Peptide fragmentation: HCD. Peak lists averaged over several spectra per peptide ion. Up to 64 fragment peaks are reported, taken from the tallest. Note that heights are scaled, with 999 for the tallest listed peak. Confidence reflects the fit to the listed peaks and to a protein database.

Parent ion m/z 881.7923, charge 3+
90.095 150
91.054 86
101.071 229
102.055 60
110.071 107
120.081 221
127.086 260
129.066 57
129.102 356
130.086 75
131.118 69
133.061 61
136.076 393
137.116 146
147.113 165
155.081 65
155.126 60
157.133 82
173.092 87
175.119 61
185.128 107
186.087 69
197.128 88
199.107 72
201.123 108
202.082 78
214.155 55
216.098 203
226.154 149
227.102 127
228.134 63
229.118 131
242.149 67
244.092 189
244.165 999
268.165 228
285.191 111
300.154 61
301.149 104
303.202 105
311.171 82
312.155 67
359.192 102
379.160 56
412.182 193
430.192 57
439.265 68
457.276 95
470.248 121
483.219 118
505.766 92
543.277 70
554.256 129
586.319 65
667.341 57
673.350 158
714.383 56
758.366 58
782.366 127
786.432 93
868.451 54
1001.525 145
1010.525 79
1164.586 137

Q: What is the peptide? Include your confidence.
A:
1. AT[Carbamyl]LKPEGQAALDQLYSQLSNLDPK (confidence 0.99)

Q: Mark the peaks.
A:
imm Q 101.071
imm E 102.055
y1-H2O 129.102
y1-NH3 130.086
imm Y 136.076
y1 147.113
b2 216.098
y2-H2O 226.154
y2 244.165
internal-ALD 300.154
b3-H2O 311.171
y3 359.192
internal-YSQ 379.160
internal-PEGQ 412.182
internal-SNLD 430.192
b4-H2O 439.265
b4 457.276
b9²⁺ 470.248
internal-PEGQA 483.219
b10²⁺ 505.766
internal-PEGQAA 554.256
y5 586.319
y6 673.350
y7 786.432
b8 868.451
y9 1001.525
b10 1010.525
y10 1164.586

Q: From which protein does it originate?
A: Outer membrane protein A (ompA, P0A910), residues 228 to 251.

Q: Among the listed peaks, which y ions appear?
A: y1, y2, y3, y5, y6, y7, y9 and y10.